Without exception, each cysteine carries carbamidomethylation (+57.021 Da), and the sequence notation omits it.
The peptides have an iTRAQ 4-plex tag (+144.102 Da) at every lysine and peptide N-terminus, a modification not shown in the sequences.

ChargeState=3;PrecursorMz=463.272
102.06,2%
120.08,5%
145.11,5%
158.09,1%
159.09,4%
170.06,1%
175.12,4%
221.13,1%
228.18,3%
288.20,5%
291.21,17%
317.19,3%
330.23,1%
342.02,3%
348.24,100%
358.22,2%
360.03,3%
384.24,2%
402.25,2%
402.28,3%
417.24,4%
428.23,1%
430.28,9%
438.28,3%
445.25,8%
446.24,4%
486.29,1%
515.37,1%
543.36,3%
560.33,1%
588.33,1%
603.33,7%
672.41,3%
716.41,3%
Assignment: TALLELWELR 99%
Molecular formula: C62[13C]3H106N15[15N]O17
Calculated mass: 1386.7993 Da
Backbone bonds with an ion: 8 of 9
Order taken from the database: T1-A2
Assigned peaks: imm. E = 102.06, tag ion = 145.11, y1-NH3+ = 158.09, imm. W = 159.09, y1+ = 175.12, y2+ = 288.20, b2+ = 317.19, a3+ = 402.28, y3+ = 417.24, b3+ = 430.28, a4+ = 515.37, b4+ = 543.36, y4+ = 603.33, b5+ = 672.41, y5+ = 716.41

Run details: The sample material stems from Mus musculus. Sample conditions: material: sperm; itraq mix: Cmtm4 knockout and wild type. The proteins underwent trypsin digestion. The instrument in this experiment was Q Exactive.